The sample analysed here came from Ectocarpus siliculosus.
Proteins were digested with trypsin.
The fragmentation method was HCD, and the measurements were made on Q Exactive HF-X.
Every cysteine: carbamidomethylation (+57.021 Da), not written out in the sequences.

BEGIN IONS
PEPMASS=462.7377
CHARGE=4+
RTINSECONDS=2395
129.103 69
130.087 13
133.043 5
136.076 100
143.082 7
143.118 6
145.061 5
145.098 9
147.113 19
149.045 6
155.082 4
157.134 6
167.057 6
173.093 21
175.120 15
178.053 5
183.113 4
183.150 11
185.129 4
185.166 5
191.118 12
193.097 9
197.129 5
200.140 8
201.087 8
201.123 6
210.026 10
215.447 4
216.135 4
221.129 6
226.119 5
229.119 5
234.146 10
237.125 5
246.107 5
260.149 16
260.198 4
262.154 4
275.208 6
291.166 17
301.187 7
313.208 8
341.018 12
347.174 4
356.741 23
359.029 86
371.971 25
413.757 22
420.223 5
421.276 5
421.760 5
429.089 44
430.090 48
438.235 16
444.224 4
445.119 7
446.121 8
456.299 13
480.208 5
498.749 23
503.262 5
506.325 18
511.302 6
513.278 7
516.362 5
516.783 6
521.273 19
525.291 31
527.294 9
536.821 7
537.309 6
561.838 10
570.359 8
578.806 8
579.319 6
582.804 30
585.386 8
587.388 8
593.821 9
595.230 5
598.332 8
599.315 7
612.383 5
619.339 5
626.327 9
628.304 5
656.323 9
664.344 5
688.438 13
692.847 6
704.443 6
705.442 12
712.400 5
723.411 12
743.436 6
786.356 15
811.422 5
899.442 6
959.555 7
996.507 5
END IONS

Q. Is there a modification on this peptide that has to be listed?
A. No.

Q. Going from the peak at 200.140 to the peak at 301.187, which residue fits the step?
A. gap=101.047; residue=threonine (T); residue mass=101.048

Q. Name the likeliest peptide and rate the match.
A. KATYGYDQRVEVFGSK
Match confidence: 99%
Could also be: none in contention

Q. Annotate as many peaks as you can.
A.
y1 +K: 147.113
y2 +S: 234.146
y3 +G: 291.166
y4 +F: 438.235
y5 +V: 537.309
y9²⁺: 525.291
y10²⁺ +D: 582.804
y12²⁺ +GY: 692.847
b2 +KA: 200.140
b3 +T: 301.187
b5 +YG: 521.273
b11²⁺: 656.323
y1-H2O: 129.103
y1-NH3: 130.087
y2-H2O: 216.135
y4-H2O: 420.223
y5-H2O²⁺: 260.149
y9-NH3²⁺: 516.783
b2-NH3: 183.113
b5-H2O: 503.262
QRVE internal: 513.278
immonium Y: 136.076
Likely also present: SGTFPLCDGAHVK, 3+, precursor 463.56. Ions: b2 145.061, b3 246.107, y5 511.302, y6 626.327, y7 786.356, y8 899.442